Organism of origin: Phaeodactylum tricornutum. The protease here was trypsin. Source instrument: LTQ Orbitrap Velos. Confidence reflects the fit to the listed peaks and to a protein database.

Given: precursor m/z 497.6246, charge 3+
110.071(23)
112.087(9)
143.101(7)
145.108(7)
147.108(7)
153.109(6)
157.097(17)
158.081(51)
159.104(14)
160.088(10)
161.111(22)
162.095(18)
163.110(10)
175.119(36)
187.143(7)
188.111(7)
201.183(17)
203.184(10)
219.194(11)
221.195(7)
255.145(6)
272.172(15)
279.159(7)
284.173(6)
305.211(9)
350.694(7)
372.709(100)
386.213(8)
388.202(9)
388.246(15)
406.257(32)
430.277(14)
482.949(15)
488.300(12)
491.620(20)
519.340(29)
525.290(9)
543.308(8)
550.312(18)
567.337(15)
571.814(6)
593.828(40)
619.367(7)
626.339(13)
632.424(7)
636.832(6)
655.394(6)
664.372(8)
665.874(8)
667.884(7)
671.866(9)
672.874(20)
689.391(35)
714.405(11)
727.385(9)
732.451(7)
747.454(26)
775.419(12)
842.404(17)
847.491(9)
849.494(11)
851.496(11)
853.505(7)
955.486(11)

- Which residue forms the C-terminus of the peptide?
  R (arginine).

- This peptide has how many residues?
  Its length is 10 residues.

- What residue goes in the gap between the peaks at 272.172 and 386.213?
  Gap 114.041: asparagine (N), residue mass 114.043.

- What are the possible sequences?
  - (itraq8)-TILDTTRNPR: firm, 99%

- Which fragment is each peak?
  112.087 (immonium R-NH3), 175.119 (y1+), 255.145 (y2-NH3+), 272.172 (y2+), 305.211 (whole tag), 372.709 (y6++), 386.213 (y3+), 406.257 (b1+), 491.620 (prec-H2O+++), 519.340 (b2+), 525.290 (y4-NH3+), 543.308 (y9++), 626.339 (y5-NH3+), 632.424 (b3+), 727.385 (y6-NH3+), 747.454 (b4+), 842.404 (y7-NH3+), 955.486 (y8-NH3+)